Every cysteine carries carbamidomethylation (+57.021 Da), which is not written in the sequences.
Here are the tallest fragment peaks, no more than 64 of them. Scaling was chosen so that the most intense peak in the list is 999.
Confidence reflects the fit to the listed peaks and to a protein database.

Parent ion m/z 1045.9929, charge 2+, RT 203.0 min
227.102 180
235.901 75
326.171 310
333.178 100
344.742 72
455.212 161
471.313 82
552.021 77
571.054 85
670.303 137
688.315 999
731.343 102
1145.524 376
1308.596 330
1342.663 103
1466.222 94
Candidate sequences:
1) TNPEVEIYGTEGIPEEDAK (0.90)
Mods: none | Elemental formula: C90H139N21O36 | Calculated monoisotopic mass: 2089.9692 Da | Mass error: +1.0 ppm | Backbone bonds with an ion: 5 of 18 | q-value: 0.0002
Assigned peaks: 227.102 = int(PE), 326.171 = int(PEV), 333.178 = y3, 455.212 = int(PEVE), 670.303 = b6, 688.315 = y6, 1145.524 = y11, 1308.596 = y12

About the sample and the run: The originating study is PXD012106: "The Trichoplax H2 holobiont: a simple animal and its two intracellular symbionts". Species of origin: Trichoplax sp. H2. Sample conditions: material: whole animals. Digestion: trypsin. Instrument: Q Exactive, HCD.